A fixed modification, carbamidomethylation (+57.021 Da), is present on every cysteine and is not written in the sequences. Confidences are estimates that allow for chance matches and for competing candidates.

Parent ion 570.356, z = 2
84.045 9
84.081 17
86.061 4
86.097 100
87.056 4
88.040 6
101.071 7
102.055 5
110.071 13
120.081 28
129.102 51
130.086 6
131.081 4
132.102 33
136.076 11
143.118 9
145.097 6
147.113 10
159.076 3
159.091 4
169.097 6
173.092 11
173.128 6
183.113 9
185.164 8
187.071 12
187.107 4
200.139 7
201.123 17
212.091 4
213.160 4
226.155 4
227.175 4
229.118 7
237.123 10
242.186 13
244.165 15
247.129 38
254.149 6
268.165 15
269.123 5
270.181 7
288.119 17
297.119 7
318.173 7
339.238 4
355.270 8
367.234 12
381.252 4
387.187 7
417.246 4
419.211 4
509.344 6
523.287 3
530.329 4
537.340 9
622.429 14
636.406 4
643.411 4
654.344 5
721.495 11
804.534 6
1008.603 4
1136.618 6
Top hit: LKLPAVVTADL
Estimated probability: 99%
Alternative assignments: none in contention
PTMs: none
Calculated monoisotopic mass: 1138.6962 Da
Explained intensity: 47%
Peptide ends: one end was not made by the enzyme
Peaks accounted for: 86.10 = Imm-L/I, 247.13 = y2, 132.10 = y1, 84.08 = Imm-K-NH3, 288.12 = int TAD, 268.17 = int PAV, 622.43 = b6, 242.19 = b2, 367.23 = int PAVV, 721.50 = b7, 355.27 = b3, 229.12 = y2-H2O, 270.18 = int AVV, 387.19 = int VTAD, 804.53 = b8-H2O, 88.04 = Imm-D, 381.25 = int LPAV, 339.24 = int KLP, 419.21 = y4, 1008.60 = b10

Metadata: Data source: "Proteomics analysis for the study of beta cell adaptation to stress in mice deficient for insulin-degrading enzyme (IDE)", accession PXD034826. The sample analysed here came from Mus musculus. The sample: strain: NOD; material: pancreatic islets. Protease: trypsin. The instrument was timsTOF. Fragment peaks have been charge-reduced to 1+ wherever their charge could be determined.